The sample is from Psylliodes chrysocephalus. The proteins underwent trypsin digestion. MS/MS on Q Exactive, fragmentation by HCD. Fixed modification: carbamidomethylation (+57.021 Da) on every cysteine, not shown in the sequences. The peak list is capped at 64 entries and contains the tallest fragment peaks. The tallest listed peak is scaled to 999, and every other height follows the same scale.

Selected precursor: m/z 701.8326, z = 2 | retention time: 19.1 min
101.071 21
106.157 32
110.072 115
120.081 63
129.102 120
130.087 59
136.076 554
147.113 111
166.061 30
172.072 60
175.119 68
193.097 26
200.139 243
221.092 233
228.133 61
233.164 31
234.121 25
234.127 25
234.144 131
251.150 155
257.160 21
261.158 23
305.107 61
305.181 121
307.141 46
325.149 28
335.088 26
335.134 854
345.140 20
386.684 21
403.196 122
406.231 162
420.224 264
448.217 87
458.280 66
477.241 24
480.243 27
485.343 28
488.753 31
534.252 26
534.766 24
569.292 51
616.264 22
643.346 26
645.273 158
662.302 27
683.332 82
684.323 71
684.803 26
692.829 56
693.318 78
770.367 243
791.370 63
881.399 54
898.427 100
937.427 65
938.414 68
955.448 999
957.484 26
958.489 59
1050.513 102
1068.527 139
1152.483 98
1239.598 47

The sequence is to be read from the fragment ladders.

The precursor, m/z 701.8326 with charge state 2+, has neutral mass 1401.651 Da.

y ladder (C-terminus first), start = water + proton (19.018):
y1 147.113: +128.095 = K
y2 234.144: +87.031 = S
y3 305.181: +71.037 = A
y4 406.231: +101.050 = T
y5 569.292: +163.061 = Y
y6 683.332: +114.040 = N
y7 770.367: +87.035 = S
y8 898.427: +128.060 = Q
y9 955.448: +57.021 = G
y10 1068.527: +113.079 = L/I
y12 1239.598: +171.071 = possibly G + N
Gap from the last y ion to MH+: 163.06 = Y

With a proton (1.007) as the starting point, the b ladder from the N-terminus reads:
b2 221.092: +220.085 = possibly G + Y
b3 335.134: +114.042 = N
b4 448.217: +113.083 = L/I

The complement of y 1239.598 lies 57.02 from b 221.092: G

The matched peptide is YGNIGQSNYTASK, calculated mass 1401.652 Da. The ladders do not distinguish L from I.

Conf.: almost certain
Matched peaks: 101.07 immonium Q, 129.10 y1-H2O, 130.09 y1-NH3, 136.08 immonium Y, 147.11 y1, 172.07 GN internal, 193.10 a2, 200.14 NI-CO internal, 221.09 b2, 228.13 NI internal, 234.14 y2, 305.18 y3, 307.14 a3, 335.13 b3, 406.23 y4, 420.22 a4, 448.22 b4, 534.77 y10^2, 569.29 y5, 616.26 b6-NH3, 683.33 y6, 692.83 prec-H2O^2, 693.32 prec-NH3^2, 770.37 y7, 881.40 y8-NH3, 898.43 y8, 937.43 y9-H2O, 938.41 y9-NH3, 955.45 y9, 1050.51 y10-H2O, 1068.53 y10, 1152.48 b11-NH3, 1239.60 y12